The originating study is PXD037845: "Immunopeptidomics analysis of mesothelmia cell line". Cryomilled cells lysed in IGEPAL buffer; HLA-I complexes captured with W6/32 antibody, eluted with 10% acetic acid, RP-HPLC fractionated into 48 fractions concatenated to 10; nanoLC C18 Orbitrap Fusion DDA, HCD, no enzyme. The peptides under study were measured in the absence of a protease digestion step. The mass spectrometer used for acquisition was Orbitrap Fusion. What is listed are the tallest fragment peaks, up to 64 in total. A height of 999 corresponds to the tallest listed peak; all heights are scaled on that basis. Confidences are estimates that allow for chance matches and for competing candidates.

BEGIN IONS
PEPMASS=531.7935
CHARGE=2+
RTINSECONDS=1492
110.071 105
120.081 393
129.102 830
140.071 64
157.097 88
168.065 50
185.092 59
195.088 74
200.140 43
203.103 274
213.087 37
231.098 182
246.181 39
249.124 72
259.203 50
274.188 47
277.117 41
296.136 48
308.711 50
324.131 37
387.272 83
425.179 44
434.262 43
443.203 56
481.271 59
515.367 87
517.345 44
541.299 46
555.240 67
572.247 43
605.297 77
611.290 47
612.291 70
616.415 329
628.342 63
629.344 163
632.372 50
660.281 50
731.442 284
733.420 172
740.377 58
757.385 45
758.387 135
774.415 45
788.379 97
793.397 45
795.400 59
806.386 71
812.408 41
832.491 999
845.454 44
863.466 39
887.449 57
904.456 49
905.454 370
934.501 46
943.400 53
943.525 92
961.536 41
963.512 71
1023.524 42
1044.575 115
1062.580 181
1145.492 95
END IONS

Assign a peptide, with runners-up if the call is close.
TETDTKIRV
Est. probability: 99%
Competing matches: nothing close

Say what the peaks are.
274.188 y2 | 387.272 y3 | 515.367 y4 | 616.415 y5 | 308.711 y5++ | 731.442 y6 | 832.491 y7 | 961.536 y8 | 481.271 y8++ | 231.098 b2 | 943.525 y8-H2O | 213.087 b2-H2O | 203.103 a2 | 1062.580 precursor
Likely interfering peptide: GVFEGHTSKV (2+), giving 157.097 b2 | 246.181 y2 | 434.262 y4 | 628.342 y6 | 757.385 y7 | 904.456 y8